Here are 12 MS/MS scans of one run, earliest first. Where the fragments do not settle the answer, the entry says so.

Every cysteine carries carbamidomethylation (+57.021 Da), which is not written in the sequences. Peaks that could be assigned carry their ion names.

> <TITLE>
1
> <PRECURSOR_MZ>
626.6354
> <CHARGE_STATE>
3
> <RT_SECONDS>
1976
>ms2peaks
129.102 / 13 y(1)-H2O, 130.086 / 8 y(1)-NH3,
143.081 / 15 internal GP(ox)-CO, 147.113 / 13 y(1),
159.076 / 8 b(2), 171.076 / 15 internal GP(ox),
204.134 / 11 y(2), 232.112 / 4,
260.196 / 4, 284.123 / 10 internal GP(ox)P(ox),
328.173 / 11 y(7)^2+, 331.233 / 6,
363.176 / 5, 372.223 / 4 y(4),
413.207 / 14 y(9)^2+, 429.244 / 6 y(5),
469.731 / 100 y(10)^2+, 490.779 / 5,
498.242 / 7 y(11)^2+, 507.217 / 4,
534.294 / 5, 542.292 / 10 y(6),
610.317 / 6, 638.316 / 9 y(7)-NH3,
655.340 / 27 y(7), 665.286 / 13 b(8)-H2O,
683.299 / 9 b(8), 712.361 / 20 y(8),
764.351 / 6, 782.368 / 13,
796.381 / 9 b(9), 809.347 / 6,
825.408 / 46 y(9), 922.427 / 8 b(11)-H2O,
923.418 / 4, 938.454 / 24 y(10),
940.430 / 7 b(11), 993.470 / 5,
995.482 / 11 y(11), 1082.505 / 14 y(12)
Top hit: TGP(ox)P(ox)GPSGISGP(ox)P(ox)GP(ox)P(ox)GPAGK
ID confidence: 0.35
Other contenders: TGPP(ox)GP(ox)SGISGP(ox)P(ox)GP(ox)P(ox)GPAGK [0.35]; anything else [0.30]

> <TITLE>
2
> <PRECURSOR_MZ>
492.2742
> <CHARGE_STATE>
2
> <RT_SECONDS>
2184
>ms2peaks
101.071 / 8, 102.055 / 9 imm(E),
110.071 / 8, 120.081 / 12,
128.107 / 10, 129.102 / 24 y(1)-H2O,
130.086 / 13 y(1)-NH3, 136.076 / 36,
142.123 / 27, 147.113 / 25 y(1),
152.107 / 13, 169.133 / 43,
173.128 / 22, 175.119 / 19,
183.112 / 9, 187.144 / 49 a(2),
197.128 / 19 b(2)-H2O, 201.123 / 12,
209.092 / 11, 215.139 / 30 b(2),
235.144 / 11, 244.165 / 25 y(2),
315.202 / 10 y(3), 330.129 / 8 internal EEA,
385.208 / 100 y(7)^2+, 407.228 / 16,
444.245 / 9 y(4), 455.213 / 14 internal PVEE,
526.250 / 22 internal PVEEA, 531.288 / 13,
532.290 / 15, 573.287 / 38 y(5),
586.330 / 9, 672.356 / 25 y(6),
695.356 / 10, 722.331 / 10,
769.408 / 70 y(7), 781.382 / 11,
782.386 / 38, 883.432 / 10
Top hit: LTPVEEAPK
ID confidence: 0.99
Matched intensity: 57% | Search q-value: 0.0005 | Cleavage: one end was not made by the enzyme

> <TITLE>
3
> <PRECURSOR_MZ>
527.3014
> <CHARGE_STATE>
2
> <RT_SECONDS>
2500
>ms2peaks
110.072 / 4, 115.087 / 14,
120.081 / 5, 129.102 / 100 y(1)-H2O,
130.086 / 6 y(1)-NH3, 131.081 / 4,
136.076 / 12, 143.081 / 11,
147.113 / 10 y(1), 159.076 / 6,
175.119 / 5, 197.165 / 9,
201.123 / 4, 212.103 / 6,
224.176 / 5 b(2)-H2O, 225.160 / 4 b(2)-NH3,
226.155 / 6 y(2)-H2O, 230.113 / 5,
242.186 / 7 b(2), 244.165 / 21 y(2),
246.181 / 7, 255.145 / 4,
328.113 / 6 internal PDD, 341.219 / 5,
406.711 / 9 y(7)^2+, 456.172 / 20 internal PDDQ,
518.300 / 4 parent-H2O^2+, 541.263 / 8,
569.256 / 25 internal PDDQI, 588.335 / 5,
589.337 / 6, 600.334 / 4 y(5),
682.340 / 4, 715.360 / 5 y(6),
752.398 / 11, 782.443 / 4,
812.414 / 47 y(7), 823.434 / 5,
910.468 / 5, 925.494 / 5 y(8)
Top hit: KLPDDQIPK
ID confidence: 0.99
Matched intensity: 66% | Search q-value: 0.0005 | Species: Homo sapiens | Cleavage: one end was not made by the enzyme

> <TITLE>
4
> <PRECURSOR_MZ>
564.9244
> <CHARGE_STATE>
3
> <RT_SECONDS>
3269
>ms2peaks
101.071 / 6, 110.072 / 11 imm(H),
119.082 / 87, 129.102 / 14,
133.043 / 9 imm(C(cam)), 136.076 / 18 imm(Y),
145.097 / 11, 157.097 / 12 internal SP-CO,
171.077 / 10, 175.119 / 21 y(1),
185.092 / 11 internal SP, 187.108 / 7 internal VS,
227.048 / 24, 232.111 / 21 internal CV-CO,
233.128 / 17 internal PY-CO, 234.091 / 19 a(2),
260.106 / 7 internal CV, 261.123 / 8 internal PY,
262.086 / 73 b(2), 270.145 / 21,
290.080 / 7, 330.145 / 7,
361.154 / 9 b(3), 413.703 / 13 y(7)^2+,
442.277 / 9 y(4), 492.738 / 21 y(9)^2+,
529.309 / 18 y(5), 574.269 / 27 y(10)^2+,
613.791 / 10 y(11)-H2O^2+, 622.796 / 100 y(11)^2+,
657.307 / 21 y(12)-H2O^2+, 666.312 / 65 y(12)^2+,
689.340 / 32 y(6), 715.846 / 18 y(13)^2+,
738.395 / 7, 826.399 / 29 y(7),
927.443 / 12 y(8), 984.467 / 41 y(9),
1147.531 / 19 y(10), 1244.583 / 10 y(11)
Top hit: TCVSPYGTHCSGPLR via the M+1 peak
ID confidence: 0.99
Matched intensity: 78% | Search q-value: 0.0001 | Species: Homo sapiens

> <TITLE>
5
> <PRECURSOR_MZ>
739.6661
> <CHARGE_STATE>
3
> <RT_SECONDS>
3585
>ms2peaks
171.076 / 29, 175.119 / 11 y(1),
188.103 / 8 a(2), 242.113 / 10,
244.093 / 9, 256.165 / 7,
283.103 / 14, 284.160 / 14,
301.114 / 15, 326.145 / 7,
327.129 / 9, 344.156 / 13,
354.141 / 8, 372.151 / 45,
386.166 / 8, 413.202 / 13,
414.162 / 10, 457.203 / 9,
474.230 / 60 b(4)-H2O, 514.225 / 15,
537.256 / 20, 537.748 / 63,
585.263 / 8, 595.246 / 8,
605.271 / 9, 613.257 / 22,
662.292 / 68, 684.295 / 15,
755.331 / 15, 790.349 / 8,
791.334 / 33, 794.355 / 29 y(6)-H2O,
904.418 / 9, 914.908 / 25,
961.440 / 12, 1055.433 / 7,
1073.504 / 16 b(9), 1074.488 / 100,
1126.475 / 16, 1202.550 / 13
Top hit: QSLYGDYVFDTNRHDDNR via the M+2 peak
ID confidence: 0.30
Other contenders: anything else [0.70]

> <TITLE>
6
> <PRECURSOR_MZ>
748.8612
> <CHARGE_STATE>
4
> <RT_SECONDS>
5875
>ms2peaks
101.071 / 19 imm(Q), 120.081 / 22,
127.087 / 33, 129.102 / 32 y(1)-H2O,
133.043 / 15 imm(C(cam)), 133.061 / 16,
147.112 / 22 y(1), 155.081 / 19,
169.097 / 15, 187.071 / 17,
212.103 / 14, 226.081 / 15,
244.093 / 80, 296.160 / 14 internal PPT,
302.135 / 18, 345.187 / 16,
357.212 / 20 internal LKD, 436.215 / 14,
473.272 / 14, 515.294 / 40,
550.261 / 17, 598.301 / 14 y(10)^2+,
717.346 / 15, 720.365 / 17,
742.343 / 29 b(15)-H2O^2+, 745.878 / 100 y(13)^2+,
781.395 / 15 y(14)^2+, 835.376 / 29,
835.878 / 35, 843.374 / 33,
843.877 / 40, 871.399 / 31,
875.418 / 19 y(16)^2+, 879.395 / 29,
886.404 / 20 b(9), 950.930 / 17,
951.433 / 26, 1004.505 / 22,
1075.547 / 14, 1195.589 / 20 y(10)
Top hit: GSLKDPAGCLNEGMAPPTPPKNPEEEQK via the M+1 peak
ID confidence: 0.60
Other contenders: anything else [0.40]

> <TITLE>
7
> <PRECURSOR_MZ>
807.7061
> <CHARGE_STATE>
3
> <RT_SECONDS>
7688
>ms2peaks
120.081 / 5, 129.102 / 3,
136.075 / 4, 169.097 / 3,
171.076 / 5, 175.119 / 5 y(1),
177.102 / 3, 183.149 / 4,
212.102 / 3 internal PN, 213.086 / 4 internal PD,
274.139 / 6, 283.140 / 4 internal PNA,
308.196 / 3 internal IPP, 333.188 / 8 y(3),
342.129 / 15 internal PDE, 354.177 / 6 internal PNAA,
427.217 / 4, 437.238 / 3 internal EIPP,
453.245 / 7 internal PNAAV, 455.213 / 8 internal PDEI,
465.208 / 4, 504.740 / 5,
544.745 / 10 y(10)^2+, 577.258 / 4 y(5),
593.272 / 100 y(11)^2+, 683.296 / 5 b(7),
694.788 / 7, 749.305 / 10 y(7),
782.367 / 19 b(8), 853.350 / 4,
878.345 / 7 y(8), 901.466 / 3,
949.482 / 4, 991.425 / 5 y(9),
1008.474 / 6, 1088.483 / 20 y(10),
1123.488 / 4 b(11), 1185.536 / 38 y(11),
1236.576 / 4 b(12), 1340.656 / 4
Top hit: AEEPNAAVPDEIPPLEGDEDASR
ID confidence: 0.99
Matched intensity: 80% | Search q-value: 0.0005 | Species: Homo sapiens | Cleavage: one end was not made by the enzyme

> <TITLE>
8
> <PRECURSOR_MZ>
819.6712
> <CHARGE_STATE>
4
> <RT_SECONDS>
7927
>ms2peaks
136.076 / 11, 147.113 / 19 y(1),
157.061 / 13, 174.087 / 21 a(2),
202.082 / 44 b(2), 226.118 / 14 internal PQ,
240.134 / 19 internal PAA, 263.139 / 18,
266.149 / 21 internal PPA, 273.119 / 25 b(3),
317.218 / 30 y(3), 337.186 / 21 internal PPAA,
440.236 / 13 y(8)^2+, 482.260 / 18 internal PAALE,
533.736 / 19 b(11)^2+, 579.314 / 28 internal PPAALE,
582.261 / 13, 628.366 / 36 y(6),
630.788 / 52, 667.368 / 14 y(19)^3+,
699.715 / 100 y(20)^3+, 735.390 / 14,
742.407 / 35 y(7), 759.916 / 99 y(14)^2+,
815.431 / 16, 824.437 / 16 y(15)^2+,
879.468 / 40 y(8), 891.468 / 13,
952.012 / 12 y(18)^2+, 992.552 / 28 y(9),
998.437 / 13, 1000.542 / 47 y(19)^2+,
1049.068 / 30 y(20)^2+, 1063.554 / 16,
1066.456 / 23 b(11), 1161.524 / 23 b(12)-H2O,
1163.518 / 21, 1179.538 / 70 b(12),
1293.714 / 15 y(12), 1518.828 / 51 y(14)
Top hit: NSAAATS(ph)PKGTLPPAALEPQTTVIHNPVDGIK
ID confidence: 0.75
Other contenders: NSAAAT(ph)SPKGTLPPAALEPQTTVIHNPVDGIK [0.10]
Species: Homo sapiens

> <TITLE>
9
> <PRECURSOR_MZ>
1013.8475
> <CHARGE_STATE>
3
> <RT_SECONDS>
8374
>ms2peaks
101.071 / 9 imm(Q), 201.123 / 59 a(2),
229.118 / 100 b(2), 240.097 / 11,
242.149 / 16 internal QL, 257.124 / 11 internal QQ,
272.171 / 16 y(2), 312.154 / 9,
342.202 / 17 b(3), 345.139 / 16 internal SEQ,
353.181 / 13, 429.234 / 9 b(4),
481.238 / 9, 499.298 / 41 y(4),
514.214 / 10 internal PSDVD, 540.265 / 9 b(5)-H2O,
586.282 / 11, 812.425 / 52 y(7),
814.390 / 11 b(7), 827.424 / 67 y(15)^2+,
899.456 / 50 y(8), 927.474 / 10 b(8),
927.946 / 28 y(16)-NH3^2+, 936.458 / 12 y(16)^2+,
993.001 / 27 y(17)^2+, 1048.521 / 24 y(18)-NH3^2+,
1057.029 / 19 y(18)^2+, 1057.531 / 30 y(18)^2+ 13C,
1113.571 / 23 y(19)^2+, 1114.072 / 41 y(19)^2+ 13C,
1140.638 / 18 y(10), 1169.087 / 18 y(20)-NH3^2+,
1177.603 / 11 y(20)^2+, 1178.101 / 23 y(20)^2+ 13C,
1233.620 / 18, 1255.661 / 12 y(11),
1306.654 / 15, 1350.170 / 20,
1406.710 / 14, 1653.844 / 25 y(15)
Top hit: VELSEQQLQLW(diox)PSDVDKLSPTDNLPR
ID confidence: 0.90
Matched intensity: 87% | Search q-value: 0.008 | Species: Homo sapiens

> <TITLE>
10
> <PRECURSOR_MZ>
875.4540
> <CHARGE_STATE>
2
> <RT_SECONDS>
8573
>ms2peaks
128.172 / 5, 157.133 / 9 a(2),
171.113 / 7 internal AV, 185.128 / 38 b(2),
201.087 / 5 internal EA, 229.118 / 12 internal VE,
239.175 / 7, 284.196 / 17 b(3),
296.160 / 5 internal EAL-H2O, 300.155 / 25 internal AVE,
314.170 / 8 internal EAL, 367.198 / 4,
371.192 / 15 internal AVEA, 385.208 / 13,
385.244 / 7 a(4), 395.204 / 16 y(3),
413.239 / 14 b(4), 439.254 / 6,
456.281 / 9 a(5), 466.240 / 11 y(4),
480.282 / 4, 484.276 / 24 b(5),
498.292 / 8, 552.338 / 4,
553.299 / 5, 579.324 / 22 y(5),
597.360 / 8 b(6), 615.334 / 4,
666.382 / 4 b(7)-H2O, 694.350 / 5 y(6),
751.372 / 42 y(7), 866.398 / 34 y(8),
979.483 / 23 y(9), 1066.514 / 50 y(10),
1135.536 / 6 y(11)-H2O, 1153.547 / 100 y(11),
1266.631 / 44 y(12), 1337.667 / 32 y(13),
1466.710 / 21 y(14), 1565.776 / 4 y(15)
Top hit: LAVEALSSLDGDLAGRY
ID confidence: 0.99
Matched intensity: 91% | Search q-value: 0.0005 | Species: Homo sapiens | Cleavage: one end was not made by the enzyme

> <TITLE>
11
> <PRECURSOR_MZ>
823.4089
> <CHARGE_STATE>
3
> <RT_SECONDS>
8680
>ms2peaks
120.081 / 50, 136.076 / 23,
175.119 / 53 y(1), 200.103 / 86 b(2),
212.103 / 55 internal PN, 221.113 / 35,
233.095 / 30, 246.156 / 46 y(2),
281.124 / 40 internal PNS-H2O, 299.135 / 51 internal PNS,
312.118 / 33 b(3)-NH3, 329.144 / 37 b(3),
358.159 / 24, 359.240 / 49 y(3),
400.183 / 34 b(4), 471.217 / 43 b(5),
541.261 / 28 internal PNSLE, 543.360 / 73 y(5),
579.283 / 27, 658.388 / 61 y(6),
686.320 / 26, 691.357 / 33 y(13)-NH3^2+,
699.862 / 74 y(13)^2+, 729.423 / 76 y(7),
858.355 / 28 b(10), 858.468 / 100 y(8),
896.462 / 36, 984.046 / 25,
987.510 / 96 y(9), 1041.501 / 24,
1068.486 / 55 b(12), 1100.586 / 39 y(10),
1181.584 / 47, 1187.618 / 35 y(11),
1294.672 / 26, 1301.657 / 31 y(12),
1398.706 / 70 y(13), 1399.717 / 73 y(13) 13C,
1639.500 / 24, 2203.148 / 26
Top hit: AQEAAGGSEGPLPNSLEEADALLAR via the M+2 peak
ID confidence: 0.99
Matched intensity: 77% | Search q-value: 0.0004 | Species: Homo sapiens

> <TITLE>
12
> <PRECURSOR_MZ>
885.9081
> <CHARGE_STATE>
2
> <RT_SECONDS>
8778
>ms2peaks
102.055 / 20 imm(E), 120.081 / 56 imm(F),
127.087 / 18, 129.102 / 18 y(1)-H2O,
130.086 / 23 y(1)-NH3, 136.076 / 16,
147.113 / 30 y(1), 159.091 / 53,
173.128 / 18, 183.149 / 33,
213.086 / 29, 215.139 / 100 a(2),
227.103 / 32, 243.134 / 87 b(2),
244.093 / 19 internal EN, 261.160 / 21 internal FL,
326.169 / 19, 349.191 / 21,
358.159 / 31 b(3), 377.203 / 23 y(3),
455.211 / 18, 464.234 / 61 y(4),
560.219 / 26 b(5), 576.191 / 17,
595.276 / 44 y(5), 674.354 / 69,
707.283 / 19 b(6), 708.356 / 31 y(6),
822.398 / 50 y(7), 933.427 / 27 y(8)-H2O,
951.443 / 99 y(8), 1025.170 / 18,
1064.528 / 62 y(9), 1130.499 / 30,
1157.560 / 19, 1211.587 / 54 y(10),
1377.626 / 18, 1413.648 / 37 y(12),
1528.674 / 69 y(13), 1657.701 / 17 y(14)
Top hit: LEDSDFLENLMSTEK
ID confidence: 0.99
Matched intensity: 71% | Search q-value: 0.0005 | Species: Homo sapiens | Cleavage: one end was not made by the enzyme

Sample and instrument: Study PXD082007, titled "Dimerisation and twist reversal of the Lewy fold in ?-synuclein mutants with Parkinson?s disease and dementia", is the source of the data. In terms of species, the sample is from Homo sapiens. The sample: material: brain; extract: sarkosyl-insoluble fraction; clinical group: Parkinson's disease; method: label-free LC-MS/MS, Q Exactive Plus. Enzymatic digestion was performed using trypsin. Spectra were acquired by HCD fragmentation.